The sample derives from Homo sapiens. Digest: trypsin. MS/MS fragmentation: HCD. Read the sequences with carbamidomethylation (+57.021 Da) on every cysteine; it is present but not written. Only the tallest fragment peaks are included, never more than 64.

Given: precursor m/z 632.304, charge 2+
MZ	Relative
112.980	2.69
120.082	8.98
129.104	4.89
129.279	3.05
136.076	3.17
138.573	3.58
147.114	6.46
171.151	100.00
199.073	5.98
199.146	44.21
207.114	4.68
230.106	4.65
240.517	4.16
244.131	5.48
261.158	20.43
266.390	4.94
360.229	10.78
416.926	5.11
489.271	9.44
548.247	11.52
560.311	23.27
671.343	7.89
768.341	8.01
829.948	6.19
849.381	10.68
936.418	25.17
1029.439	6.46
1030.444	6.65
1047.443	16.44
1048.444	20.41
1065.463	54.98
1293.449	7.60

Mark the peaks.
129.104	y1-H2O
147.114	y1
171.151	a2
199.146	b2
244.131	y2-NH3
261.158	y2
360.229	y3
489.271	y4
560.311	y5
671.343	y6-H2O
849.381	y7
936.418	y8
1047.443	y9-H2O
1048.444	y9-H2O iso1
1065.463	y9

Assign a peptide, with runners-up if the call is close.
1. VVESCQ[+0.9840]AEVNK, probability 0.99

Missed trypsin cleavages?
Missed cleavages: none.

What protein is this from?
BRISC complex subunit Abraxas 2 (ABRAXAS2, Q15018), residues 233 to 243.

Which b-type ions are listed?
b2.